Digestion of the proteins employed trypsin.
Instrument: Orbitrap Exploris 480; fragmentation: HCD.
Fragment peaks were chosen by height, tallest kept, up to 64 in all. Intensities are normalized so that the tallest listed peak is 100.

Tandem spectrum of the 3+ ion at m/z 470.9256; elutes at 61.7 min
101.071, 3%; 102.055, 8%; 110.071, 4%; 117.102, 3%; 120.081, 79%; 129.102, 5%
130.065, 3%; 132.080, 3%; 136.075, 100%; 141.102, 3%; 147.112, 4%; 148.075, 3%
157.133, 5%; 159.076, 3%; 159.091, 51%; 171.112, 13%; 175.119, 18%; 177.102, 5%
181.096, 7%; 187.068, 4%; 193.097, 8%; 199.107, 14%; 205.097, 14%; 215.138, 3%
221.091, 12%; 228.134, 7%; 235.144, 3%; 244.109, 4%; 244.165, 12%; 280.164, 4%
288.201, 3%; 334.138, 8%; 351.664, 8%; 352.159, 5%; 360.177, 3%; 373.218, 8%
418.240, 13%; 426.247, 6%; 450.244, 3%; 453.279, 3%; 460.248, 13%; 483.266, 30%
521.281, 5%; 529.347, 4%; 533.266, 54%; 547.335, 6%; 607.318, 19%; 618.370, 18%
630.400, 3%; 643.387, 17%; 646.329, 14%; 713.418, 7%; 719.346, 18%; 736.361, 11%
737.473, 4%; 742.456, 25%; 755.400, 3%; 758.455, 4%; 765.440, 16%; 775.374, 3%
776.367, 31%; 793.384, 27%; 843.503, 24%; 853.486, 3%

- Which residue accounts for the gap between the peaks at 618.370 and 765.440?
  gap=147.070; residue=phenylalanine (F); residue mass=147.068

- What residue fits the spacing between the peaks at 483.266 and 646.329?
  Here the gap is 163.063, a match for tyrosine (Y) with its residue mass of 163.063.

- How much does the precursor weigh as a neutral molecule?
  1409.755 Da. Working: subtract the proton mass 1.00728 from the m/z, then multiply by 3.

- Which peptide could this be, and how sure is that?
    RPPPVAFYGGPPR - 99%

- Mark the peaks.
  136.075 imm. Y; 120.081 imm. F; 776.367 y_7-NH3; 483.266 y_5; 175.119 y_1; 618.370 b_6; 765.440 b_7; 646.329 y_6; 171.112 internal-VA; 221.091 internal-YG; 193.097 internal-YG-CO; 547.335 b_5; 426.247 y_4
Apparently also in the isolation window: FGEFSPTR, 2+, precursor 470.73. Ions: 205.097 b_2; 334.138 b_3; 373.218 y_3; 460.248 y_4; 607.318 y_5; 736.361 y_6; 793.384 y_7